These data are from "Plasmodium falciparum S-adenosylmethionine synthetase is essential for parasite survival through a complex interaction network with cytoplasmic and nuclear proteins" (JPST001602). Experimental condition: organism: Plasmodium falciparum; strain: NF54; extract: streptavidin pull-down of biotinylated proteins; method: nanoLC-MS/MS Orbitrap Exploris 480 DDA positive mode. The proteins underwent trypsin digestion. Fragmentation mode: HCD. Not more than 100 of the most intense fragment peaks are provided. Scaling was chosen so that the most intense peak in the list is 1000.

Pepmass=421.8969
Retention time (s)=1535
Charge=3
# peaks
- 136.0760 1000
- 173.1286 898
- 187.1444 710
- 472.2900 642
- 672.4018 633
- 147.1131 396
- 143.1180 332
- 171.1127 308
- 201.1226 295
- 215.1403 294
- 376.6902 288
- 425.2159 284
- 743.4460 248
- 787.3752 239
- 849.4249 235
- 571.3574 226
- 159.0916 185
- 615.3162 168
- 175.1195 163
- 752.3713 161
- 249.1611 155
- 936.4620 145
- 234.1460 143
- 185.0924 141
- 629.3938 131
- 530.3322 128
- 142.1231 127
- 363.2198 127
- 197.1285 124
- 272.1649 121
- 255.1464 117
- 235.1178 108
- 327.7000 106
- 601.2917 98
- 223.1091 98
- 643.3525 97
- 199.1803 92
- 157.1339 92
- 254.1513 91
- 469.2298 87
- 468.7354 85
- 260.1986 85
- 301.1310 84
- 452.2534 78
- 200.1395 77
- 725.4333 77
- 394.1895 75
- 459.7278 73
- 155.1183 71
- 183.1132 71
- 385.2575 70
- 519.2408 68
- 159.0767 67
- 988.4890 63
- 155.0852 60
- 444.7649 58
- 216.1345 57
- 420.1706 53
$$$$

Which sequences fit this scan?
ITLSPHYAFSK, probability 99%

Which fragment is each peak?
{"136.0760": "Imm-Y", "187.1444": "a2", "147.1131": "y1", "215.1403": "b2", "376.6902": "y6++", "425.2159": "y7++", "849.4249": "y7", "615.3162": "y5", "752.3713": "y6", "936.4620": "y8", "234.1460": "y2", "197.1285": "b2-H2O", "468.7354": "y8++", "452.2534": "y4", "459.7278": "y8-H2O++", "519.2408": "internal HYAF", "216.1345": "y2-H2O"}

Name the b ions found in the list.
b2.